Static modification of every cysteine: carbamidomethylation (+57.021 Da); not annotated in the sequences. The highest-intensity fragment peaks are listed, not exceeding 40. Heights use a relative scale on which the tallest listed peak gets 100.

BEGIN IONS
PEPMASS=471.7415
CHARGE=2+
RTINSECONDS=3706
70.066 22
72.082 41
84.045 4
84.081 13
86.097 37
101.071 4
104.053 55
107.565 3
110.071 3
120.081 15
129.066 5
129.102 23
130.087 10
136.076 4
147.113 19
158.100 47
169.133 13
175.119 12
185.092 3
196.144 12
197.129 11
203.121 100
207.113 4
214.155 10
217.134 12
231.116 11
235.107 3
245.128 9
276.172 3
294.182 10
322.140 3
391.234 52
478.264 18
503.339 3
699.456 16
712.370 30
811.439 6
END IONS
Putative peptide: MVSFSPFK
Reliability: 0.99
Competing matches: none
Theoretical neutral mass: 941.4681 Da
Share of listed intensity explained: 71%
Cleavages seen: 6 of 7
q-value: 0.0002
From protein: Nucleolar protein 56 (DPMN_168281, A0A9D4IVS5)
Residues: 49-56
Labelled peaks: a2 (203.121) | immonium M (104.053) | y3 (391.234) | immonium V (72.082) | y6 (712.370) | y1-18 (129.102) | immonium P (70.066) | y1 (147.113) | y4 (478.264) | immonium F (120.081) | immonium K-17 (84.081) | int. PF-28 (217.134) | b2 (231.116) | y2 (294.182) | y1-17 (130.087) | int. PF (245.128) | y7 (811.439) | int. SF-28 (207.113) | y2-18 (276.172) | int. SF (235.107) | int. SFS (322.140) | int. SP (185.092)

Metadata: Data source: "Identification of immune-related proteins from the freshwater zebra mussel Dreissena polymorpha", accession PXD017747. The analysed material came from Dreissena polymorpha. enzyme=trypsin. Spectra from Q Exactive HF.